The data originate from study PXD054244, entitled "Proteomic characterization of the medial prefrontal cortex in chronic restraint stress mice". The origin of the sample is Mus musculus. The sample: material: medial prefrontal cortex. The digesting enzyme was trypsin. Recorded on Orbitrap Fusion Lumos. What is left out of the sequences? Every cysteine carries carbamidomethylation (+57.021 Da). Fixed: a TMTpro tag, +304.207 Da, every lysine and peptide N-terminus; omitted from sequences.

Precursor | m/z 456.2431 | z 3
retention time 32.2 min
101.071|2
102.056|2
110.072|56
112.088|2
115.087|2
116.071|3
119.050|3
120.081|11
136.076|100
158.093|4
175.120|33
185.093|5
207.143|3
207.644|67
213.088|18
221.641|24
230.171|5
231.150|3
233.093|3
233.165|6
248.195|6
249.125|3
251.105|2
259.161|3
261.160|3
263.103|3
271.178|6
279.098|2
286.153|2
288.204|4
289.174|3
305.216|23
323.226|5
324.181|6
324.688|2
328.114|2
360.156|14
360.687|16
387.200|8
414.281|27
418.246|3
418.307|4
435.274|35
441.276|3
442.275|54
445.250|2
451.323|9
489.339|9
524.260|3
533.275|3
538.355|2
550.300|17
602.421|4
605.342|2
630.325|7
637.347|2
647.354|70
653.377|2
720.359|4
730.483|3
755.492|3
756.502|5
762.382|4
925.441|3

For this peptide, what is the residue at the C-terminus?
R, arginine.

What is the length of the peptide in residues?
A total of 8 residues.

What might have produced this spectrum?
HYDPDFLR
Estimated confidence: almost certain, 99%

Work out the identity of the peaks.
imm(Y) 136.076, y(5) 647.354, imm(H) 110.072, b(1) 442.275, y(3) 435.274, y(1) 175.120, a(1) 414.281, b(1)++ 221.641, intact tag 305.216, internal DP 213.088, y(4) 550.300, b(3)++ 360.687, internal PDF 360.156, imm(F) 120.081, y(5)-NH3 630.325, y(2)-NH3 271.178, internal FL-CO 233.165, y(5)++ 324.181, internal DP-CO 185.093, y(1)-NH3 158.093, y(2) 288.204, y(6) 762.382, y(3)-NH3 418.246, internal DF 263.103, y(7) 925.441, internal FL 261.160, y(4)-NH3 533.275, imm(R-NH3) 112.088, internal YD 279.098, internal YD-CO 251.105, internal DPD 328.114, b(2) 605.342
Probably mixed in: LALQLHPDR [z=3] - y(3) 387.200, b(2) 489.339, y(4) 524.260, b(3) 602.421, y(5) 637.347, b(4) 730.483